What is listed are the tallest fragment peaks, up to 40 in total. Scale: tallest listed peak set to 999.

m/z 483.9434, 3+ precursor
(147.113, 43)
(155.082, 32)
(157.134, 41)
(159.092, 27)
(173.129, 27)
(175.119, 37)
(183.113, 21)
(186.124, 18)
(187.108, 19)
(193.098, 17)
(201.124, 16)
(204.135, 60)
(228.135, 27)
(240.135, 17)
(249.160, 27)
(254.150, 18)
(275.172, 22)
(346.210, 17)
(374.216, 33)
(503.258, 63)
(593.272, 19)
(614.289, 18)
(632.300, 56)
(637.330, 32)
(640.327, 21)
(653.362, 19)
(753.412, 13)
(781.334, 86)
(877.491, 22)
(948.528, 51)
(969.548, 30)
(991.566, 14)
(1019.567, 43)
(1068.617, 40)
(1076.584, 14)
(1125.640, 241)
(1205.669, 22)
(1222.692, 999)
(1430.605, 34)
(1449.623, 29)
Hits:
1. GAVPGVLRPQEAAGK 0.99
Modified residues: none
Elemental formula: C63H108N20O19
Matched intensity: 67%
Bond coverage: 8 of 14
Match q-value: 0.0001
Order not fixed by the main ion series: G1-V3, L7-E11
Assigned peaks:
- y(1), 147.113
- internal PG, 155.082
- y(2)-H2O, 186.124
- y(2)-NH3, 187.108
- y(2), 204.135
- b(3), 228.135
- internal VPG, 254.150
- y(3), 275.172
- y(4), 346.210
- y(9), 969.548
- y(10), 1068.617
- y(11), 1125.640
- y(12)-NH3, 1205.669
- y(12), 1222.692

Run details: The sample originates from Mus musculus. Sample conditions: material: RNA pull-down eluate from differentiated neuronal cell lysate; extract: desthiobiotinylated RNA affinity purification. Digestion enzyme: trypsin. The data come from Q Exactive HF. Multiply charged fragments may be listed at their singly charged m/z, since the data were charge-deconvoluted.